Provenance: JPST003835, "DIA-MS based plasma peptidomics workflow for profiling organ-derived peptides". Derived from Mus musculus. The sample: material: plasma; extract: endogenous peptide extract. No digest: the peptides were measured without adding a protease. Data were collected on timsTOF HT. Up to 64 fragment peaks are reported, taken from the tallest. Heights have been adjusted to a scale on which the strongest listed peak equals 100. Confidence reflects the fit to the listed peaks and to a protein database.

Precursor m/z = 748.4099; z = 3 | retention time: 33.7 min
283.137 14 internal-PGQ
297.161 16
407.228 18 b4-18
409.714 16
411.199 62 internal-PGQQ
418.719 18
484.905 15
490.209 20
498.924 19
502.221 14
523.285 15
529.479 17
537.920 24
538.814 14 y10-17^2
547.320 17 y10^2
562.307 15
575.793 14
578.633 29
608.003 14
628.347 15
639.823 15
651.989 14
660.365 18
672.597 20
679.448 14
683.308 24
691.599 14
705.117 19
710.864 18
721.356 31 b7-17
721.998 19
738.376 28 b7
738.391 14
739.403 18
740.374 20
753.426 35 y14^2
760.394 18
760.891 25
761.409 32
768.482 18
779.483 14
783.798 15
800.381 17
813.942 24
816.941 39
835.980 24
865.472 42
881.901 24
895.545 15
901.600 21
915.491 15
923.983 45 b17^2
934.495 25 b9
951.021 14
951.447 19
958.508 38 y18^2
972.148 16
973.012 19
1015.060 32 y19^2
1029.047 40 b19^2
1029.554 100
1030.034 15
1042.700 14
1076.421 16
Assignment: VDLPGQQPVSEQAQQKLPLPA
How sure: 90%
Modifications: none
Chemical formula: C99H163N27O32
Calculated monoisotopic mass: 2242.1957 Da
Precursor mass error: +5.4 ppm
Matched intensity: 28%
Bond coverage: 7 of 20
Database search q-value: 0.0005
Protein: Alpha-2-antiplasmin (Serpinf2, Q61247)
Protein's organism: Mus musculus
Precursor neutral mass: 2242.208 Da
Residues the ladder does not order: V1-D2, P4-Q7, P8-V9, S10-E11, Q12-L17, P18-L19, P20-A21